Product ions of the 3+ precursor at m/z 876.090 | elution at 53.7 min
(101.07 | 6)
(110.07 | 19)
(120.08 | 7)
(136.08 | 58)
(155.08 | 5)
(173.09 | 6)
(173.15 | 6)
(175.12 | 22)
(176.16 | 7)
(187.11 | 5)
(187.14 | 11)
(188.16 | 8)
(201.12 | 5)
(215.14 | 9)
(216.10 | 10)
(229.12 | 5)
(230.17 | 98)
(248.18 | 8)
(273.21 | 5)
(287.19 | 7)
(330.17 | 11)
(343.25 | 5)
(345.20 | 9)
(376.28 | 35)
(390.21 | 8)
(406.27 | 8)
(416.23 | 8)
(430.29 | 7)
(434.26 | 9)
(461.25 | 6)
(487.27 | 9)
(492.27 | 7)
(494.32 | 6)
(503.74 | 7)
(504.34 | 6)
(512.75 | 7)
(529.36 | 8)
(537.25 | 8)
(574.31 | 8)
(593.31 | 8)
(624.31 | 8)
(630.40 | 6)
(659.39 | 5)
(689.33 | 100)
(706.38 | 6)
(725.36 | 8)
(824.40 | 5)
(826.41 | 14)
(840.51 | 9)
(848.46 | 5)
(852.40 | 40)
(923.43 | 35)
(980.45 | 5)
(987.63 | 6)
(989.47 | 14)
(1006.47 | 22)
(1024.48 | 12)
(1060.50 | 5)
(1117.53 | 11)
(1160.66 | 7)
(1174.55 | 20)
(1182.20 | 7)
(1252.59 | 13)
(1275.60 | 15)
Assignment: (+229.16)-GEASDYATLDVTGGAYTTYASQR (very high, 99%)
Modifications: a TMT 6/10/11-plex tag on the N-terminus | Calculated mass: 2625.2397 Da | Bond coverage: 20 of 22 | Measured neutral mass: 2625.248 Da | Order not fixed by the main ion series: L9-D10, S21-Q22
Peak assignments:
m/z 175.12: y1 +R
m/z 390.21: y3 +SQ
m/z 461.25: y4 +A
m/z 624.31: y5 +Y
m/z 725.36: y6 +T
m/z 826.41: y7 +T
m/z 989.47: y8 +Y
m/z 1060.50: y9 +A
m/z 1117.53: y10 +G
m/z 1174.55: y11 +G
m/z 1275.60: y12 +T
m/z 287.19: b1 +(+229.16)-G
m/z 416.23: b2 +E
m/z 487.27: b3 +A
m/z 574.31: b4 +S
m/z 689.33: b5 +D
m/z 852.40: b6 +Y
m/z 923.43: b7 +A
m/z 1024.48: b8 +T
m/z 1252.59: b10 +LD
m/z 1006.47: b8-H2O
m/z 824.40: a6
m/z 155.08: int AT-H2O
m/z 173.09: int AT
m/z 187.14: int TL-CO
m/z 201.12: int VT
m/z 215.14: int TL
m/z 216.10: int SQ
m/z 229.12: int LD
m/z 330.17: int TLD
m/z 101.07: Imm-Q
m/z 136.08: Imm-Y
m/z 230.17: whole tag

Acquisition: The sample is from Mus musculus. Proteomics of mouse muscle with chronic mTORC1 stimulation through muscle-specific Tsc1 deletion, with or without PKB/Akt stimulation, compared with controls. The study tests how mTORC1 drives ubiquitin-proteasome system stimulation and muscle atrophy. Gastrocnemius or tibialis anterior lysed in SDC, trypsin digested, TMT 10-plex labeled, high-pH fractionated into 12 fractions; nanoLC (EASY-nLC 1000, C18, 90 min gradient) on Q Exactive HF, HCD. Experimental condition: material: skeletal muscle. Digestion was done with trypsin. Data were collected on Q Exactive HF.